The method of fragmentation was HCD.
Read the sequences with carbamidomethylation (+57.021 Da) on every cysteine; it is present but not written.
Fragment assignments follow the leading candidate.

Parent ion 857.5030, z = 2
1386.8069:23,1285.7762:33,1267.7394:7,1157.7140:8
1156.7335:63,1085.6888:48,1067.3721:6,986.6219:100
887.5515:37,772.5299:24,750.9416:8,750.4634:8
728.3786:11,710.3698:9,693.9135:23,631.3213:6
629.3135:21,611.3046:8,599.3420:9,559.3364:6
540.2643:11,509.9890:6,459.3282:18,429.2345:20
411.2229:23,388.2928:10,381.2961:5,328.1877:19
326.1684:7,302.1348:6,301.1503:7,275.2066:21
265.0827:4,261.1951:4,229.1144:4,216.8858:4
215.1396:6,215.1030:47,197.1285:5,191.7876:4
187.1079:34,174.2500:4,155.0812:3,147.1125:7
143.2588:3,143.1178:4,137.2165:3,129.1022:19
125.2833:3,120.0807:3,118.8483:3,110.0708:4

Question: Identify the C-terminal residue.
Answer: Lysine [K].

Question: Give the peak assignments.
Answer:
- y1-H2O, 129.1022
- y1, 147.1125
- a2, 187.1079
- int LT-H2O, 197.1285
- b2, 215.1030
- int LT, 215.1396
- y2, 275.2066
- int TEA, 302.1348
- b3, 328.1877
- y3, 388.2928
- b4-H2O, 411.2229
- b4, 429.2345
- y4, 459.3282
- b5-H2O, 540.2643
- b6-H2O, 611.3046
- b6, 629.3135
- y13++, 693.9135
- b7-H2O, 710.3698
- b7, 728.3786
- y14++, 750.4634
- y7, 772.5299
- y8, 887.5515
- y9, 986.6219
- y10, 1085.6888
- y11, 1156.7335
- y12-H2O, 1267.7394
- y12, 1285.7762
- y13, 1386.8069

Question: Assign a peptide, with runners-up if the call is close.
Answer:
1) DVLTEAVVDSILAIKK (99%)

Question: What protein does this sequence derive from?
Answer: T-complex protein 1 subunit zeta (CCT6A, P40227), residues 166 to 181.